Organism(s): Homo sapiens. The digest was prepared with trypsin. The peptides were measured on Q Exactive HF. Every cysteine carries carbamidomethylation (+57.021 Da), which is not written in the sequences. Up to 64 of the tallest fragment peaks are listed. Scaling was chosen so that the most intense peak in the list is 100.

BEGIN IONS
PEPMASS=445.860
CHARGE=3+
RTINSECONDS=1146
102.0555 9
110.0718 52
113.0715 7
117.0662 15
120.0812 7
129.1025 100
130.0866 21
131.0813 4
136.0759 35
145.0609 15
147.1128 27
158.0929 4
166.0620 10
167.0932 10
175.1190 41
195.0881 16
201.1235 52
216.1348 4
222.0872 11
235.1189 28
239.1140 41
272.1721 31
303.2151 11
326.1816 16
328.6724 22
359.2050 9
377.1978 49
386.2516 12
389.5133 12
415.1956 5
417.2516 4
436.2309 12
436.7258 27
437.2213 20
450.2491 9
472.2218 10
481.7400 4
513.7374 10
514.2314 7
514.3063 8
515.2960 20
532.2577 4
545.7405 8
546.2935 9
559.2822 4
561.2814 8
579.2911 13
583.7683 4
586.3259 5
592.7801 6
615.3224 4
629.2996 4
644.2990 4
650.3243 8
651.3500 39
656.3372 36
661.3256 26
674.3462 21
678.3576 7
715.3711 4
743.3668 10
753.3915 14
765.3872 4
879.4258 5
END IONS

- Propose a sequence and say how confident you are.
  SGTM[Oxidation]NSYEM[Oxidation]RK - firm

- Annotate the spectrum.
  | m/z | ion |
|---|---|
| 147.1128 | y_1 |
| 303.2151 | y_2 |
| 450.2491 | y_3 |
| 579.2911 | y_4 |
| 415.1956 | y_6 2+ |
| 472.2218 | y_7 2+ |
| 545.7405 | y_8 2+ |
| 145.0609 | b_2 |
| 129.1025 | y_1-H2O |
| 130.0866 | y_1-NH3 |
| 386.2516 | y_3-CH4SO |
| 515.2960 | y_4-CH4SO |
| 561.2814 | y_4-H2O |
| 678.3576 | y_5-CH4SO |
| 765.3872 | y_6-CH4SO |
| 513.7374 | y_8-CH4SO 2+ |
| 117.0662 | a_2 |
| 102.0555 | imm(E) |
| 136.0759 | imm(Y) |

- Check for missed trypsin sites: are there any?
  Yes, 1: after R10.

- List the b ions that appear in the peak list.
  b2.

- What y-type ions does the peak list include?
  y1, y2, y3, y4, y6, y7 and y8.